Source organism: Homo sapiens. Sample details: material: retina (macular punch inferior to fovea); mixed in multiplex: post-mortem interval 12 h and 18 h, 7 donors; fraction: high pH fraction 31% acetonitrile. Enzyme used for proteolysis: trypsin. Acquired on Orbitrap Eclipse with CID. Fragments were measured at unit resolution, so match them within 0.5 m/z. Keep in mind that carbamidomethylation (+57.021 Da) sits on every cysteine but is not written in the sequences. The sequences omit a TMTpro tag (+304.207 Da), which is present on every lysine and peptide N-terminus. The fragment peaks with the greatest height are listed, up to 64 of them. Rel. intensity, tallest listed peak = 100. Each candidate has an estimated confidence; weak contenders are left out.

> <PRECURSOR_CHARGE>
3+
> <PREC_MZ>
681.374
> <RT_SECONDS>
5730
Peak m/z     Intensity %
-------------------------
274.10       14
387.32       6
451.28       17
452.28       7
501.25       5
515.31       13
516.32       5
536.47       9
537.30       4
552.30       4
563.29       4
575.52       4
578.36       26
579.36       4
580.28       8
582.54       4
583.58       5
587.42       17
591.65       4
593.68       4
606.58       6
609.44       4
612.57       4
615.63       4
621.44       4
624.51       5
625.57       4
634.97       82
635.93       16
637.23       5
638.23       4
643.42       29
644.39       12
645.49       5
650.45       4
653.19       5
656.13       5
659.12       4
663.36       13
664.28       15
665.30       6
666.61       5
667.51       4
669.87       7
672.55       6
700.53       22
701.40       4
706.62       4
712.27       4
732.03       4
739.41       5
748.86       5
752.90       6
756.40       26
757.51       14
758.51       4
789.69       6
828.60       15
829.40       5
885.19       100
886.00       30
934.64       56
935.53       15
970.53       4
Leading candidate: FPYCEATLLQQLVR, fairly high, 90%
Modifications: only the fixed ones; Elemental formula: C87[13C]7H149N21[15N]2O25S; Calculated monoisotopic mass: 2041.0991 Da; Explained intensity: 59%; Bonds covered: 8 of 13; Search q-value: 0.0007; Source protein: Ankyrin repeat and MYND domain-containing protein 2 (ANKMY2, Q8IV38); Location: 274-287; Organism: Homo sapiens
Peak labels:
  885.19 b12++
  634.97 b8-H2O++
  934.64 b13++
  643.42 y5+
  756.40 y6+
  578.36 b7-H2O++
  700.53 b9++
  587.42 b7++
  828.60 b11++
  757.51 y6+ isotope
  274.10 y2+
  515.31 y4+
  644.39 y5+ isotope
  387.32 y3+
  516.32 y4+ isotope
  970.53 y8+